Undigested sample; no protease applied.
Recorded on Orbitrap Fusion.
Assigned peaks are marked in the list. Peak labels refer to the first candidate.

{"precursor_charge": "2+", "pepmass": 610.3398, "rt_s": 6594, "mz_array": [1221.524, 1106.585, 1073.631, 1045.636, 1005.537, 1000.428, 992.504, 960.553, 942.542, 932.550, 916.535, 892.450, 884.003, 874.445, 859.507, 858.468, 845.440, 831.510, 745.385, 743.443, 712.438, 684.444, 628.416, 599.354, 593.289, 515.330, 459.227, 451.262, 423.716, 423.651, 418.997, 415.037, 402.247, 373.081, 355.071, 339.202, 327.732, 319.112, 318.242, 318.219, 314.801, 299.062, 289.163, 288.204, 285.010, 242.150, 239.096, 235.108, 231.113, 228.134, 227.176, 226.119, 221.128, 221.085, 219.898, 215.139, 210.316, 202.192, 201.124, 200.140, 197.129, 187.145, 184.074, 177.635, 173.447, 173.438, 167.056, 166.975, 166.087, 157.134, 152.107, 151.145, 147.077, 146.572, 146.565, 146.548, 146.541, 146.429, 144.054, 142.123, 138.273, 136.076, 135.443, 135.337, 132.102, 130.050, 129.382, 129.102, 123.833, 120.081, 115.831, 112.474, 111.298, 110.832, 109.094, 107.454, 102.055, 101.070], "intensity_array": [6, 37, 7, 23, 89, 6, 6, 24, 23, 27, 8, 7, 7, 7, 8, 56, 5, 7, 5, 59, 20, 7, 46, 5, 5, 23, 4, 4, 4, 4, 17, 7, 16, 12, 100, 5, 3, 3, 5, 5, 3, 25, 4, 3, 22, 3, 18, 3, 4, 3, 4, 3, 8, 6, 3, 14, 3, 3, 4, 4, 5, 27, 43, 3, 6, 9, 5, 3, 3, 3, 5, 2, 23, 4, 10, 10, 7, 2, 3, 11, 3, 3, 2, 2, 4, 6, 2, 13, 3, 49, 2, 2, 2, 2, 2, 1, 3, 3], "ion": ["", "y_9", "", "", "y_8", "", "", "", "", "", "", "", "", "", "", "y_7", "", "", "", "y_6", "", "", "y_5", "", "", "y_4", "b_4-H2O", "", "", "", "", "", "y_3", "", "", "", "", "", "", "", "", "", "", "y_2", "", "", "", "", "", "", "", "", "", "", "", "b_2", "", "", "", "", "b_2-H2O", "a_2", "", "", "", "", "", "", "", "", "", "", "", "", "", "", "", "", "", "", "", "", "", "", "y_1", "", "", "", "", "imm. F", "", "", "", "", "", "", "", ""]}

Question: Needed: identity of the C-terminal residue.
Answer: Residue: leucine or isoleucine (L/I).

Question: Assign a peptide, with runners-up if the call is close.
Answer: LTFDDLLNRL
Chance of being right: 0.99
Next best: n/a

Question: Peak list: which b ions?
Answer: b2.